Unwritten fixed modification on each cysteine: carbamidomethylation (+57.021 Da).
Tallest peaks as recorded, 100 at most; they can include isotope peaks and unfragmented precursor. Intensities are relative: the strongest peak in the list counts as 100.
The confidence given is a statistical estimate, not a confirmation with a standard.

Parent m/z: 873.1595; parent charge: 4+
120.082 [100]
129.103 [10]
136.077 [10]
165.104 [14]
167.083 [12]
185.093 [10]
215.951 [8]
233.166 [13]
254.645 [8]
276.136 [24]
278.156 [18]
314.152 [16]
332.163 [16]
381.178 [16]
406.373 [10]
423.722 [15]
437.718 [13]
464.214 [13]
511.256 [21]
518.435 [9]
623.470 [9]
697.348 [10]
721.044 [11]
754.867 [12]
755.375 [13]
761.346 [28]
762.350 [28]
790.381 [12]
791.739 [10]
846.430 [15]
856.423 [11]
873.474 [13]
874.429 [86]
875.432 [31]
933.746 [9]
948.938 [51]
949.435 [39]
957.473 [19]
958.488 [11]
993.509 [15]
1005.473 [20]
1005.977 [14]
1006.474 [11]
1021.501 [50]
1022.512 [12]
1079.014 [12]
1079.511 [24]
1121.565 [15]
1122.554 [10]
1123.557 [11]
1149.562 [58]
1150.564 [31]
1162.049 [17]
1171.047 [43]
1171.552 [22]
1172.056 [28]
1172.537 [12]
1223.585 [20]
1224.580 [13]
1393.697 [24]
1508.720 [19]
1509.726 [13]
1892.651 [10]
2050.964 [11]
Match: FRCPEALFQPSFLGMEAN[Deamidated]GIHETTYNSIMK [99%]
Calculated monoisotopic mass: 3488.6203 Da
Bonds covered: 16 of 29
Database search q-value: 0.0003
Matched peaks: 120.082 (imm(F)), 129.103 (y1-H2O), 136.077 (imm(Y)), 167.083 (internal-PS-H2O), 185.093 (internal-PS), 276.136 (internal-FQ), 278.156 (y2), 314.152 (internal-PSF-H2O), 332.163 (internal-PSF), 381.178 (b6²⁺), 437.718 (b7²⁺), 464.214 (b3), 511.256 (b8²⁺), 697.348 (y12²⁺), 754.867 (y13²⁺), 755.375 (y6), 761.346 (b6), 762.350 (b6 M+1), 790.381 (y14²⁺), 856.423 (y7), 948.938 (y17²⁺), 949.435 (y17²⁺ M+1), 957.473 (y8), 993.509 (a8), 1005.473 (y18²⁺), 1005.977 (y18²⁺ M+1), 1006.474 (y18²⁺ M+2), 1021.501 (b8), 1022.512 (b8 M+1), 1079.014 (y19²⁺), 1079.511 (y19²⁺ M+1), 1121.565 (a9), 1149.562 (b9), 1150.564 (b9 M+1), 1162.049 (y21-H2O²⁺), 1171.047 (y21²⁺), 1171.552 (y21²⁺ M+1), 1172.056 (y21²⁺ M+2), 1223.585 (y10), 1224.580 (y10 M+1), 1393.697 (y12), 1508.720 (y13), 1509.726 (y13 M+1)

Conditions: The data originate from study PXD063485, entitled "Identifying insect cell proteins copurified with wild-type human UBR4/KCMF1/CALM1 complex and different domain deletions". In terms of species, the sample is from Trichoplusia ni. Recorded for this sample: strain: High Five cells; material: purified recombinant human UBR4/KCMF1/CALM1 complex with copurified insect proteins; extract: HisTrap affinity and size-exclusion purification. For digestion, trypsin was used. Mass spectrometer: Orbitrap Exploris 480. Fragmentation method: HCD.